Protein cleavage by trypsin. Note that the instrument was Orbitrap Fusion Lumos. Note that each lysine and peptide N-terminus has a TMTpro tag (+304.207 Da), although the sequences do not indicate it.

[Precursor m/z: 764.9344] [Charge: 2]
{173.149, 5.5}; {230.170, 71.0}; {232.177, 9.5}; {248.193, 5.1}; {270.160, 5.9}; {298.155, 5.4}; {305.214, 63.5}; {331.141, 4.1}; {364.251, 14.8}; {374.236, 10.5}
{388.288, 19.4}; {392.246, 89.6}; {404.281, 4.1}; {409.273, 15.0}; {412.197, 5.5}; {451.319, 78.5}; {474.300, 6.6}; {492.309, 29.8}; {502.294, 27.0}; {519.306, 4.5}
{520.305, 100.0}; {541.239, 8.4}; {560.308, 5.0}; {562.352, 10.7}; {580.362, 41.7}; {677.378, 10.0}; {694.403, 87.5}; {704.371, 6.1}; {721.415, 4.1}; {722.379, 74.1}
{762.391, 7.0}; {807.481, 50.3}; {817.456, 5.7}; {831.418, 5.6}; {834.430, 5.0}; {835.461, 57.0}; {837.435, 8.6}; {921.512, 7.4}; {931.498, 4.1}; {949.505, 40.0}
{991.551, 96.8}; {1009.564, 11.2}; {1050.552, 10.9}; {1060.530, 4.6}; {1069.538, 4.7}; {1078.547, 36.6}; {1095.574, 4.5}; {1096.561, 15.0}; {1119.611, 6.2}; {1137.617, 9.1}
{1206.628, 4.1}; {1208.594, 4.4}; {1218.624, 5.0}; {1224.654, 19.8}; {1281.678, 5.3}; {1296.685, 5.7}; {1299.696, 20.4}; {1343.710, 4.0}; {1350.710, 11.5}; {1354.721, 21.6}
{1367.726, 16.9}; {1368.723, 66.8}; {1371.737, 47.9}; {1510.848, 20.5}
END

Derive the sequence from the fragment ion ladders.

With m/z 764.9344 and charge 2+, the precursor has a neutral mass of 1527.854 Da.

Series: y; read from: C-terminus; start: water plus a proton (19.018):
y1 451.319: +432.301 = K(+304.21)
y2 580.362: +129.043 = E
y3 694.403: +114.041 = N
y4 807.481: +113.078 = L/I
y? 1009.564: +202.083 = possibly A + M, or C + V, or T + T
y? 1137.617: +128.053 = Q
Remainder from the last y ion to MH+: 391.24 = S with the terminal +304.21

The b ladder begins at 1.007 (a proton) and is read from the N-terminus:
b1 392.246: +391.239 = S with the terminal +304.21
b2 520.305: +128.059 = Q
b? 722.379: +202.074 = possibly A + M, or C + V, or D + S
b? 835.461: +113.082 = L/I
b? 949.505: +114.044 = N
b? 1078.547: +129.042 = E
Last b ion to MH+ minus water: 432.30 = K(+304.21)

Partial sequence: SQ[202.074]LNEK. Any L could be I.

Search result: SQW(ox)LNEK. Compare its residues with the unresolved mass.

Gap 202.074 -> W(ox) (202.074)
Total: 1527.854 Da calculated, 1527.854 Da from the precursor.

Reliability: 90%
Annotated peaks: whole tag 305.214, internal QW(ox) 331.141, a1 364.251, b1 392.246, y1 451.319, a2 492.309, b2-H2O 502.294, b2 520.305, y6-H2O++ 560.308, y2-H2O 562.352, y2 580.362, y3-NH3 677.378, y3 694.403, b3-H2O 704.371, b3 722.379, y4 807.481, b4-H2O 817.456, b4 835.461, a5 921.512, b5-H2O 931.498, b5 949.505, y5-H2O 991.551, y5 1009.564, a6 1050.552, b6-H2O 1060.530, b6 1078.547, y6-H2O 1119.611, y6 1137.617